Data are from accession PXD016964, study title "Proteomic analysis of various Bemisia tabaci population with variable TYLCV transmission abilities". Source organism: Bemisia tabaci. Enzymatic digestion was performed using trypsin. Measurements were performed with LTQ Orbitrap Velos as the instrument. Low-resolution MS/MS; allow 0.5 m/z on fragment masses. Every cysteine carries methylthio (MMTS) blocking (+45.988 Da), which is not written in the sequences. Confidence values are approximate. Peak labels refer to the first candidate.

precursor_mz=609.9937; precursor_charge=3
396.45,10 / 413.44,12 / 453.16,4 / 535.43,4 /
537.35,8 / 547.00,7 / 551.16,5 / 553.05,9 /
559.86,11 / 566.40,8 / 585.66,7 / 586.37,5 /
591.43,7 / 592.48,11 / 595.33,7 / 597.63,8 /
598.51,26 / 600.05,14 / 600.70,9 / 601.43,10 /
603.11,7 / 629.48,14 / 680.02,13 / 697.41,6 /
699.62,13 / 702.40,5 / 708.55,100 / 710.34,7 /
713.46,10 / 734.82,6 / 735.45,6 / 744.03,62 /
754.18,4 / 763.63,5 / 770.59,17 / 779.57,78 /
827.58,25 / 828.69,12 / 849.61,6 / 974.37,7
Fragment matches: 535.43 y10(2+); 629.48 y12(2+) +ST; 680.02 y13(2+) +T; 708.55 y14(2+) +G; 744.03 y15(2+) +A; 779.57 y16(2+) +A; 827.58 b18(2+); 699.62 y14-18(2+); 770.59 y16-18(2+); 453.16 b6-17
Likeliest peptide: GNVAAGTSTNGLTNKIPGR
Probability: 99%
Modified residues: none
Molecular formula: C75H130N26O27
Monoisotopic mass: 1826.9599 Da
Matched intensity: 56%
Neutral mass: 1826.959 Da